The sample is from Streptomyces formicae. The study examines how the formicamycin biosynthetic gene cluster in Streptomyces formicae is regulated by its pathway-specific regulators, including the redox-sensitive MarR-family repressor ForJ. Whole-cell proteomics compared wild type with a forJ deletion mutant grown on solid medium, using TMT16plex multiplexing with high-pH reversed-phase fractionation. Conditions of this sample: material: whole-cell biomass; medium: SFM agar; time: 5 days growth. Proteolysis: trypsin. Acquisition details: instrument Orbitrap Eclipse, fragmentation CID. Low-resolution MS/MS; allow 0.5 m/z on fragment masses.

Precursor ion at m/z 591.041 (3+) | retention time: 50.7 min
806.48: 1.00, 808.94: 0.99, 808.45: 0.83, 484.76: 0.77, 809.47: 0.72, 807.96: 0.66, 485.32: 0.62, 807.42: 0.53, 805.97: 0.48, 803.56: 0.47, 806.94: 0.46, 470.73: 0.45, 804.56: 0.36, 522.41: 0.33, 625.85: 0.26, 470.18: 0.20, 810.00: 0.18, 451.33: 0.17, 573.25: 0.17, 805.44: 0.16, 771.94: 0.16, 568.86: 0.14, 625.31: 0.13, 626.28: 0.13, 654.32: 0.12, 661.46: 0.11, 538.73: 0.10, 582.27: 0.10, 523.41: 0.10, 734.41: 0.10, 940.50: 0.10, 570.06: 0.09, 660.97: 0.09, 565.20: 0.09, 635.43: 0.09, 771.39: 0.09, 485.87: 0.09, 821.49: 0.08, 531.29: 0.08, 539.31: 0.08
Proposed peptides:
  (tmtpro)-C(cam)AK(tmtpro)PAIAK(tmtpro) | 0.99
Modifications: a TMTpro tag on the N-terminus, carbamidomethylation on C1, a TMTpro tag on K3 and a TMTpro tag on K8
Chemical formula: C61[13C]21H142N14[15N]6O19S
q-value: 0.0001
From protein: Lipoprotein (KY5_0159c, A0A291Q0Z9)
Residues: 389-396
Species: Streptomyces formicae
Order taken from the database: A2-K3, P4-A5
Fragment matches: y1 (451.33); b3++ (484.76); y2 (522.41); y2 13C (523.41); b5++ (568.86); b6++ (625.85); y3 (635.43); y7++ (654.32); b7++ (660.97); y5 (803.56)